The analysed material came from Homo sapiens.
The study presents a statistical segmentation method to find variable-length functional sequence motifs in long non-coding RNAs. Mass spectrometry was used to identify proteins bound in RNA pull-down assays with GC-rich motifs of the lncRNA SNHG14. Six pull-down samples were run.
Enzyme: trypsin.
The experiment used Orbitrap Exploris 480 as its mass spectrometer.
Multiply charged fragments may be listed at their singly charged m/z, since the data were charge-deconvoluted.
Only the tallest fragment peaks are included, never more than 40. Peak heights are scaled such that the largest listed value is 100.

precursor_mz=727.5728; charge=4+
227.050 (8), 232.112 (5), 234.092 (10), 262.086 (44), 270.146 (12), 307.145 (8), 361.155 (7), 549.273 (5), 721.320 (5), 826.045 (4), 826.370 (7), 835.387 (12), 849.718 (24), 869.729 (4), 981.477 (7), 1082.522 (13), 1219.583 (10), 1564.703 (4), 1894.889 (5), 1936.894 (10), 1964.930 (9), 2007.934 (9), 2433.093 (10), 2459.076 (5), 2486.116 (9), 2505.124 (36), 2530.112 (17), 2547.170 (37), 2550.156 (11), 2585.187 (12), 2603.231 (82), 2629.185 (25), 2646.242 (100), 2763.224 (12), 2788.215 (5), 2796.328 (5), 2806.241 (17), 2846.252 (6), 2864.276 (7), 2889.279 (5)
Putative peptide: TC[Carbamidomethyl]VADESHAGC[Carbamidomethyl]EK[Carbamyl]SLHTLFGDELC[Carbamidomethyl]K
Assignment confidence: likely, 75%
Close rivals: another sequence or form (unlikely, 25%)
Precursor neutral mass: 2906.262 Da
Fragment annotation: {"307.15": "y2", "549.27": "y4", "721.32": "y6", "981.48": "y8", "1082.52": "y9", "1219.58": "y10", "1936.89": "y16", "2007.93": "y17", "849.72": "y22(3+)", "2806.24": "y24", "262.09": "b2", "361.16": "b3", "2459.08": "y21-17", "2530.11": "y22-17", "2629.19": "y23-17", "2788.22": "y24-18", "234.09": "a2"}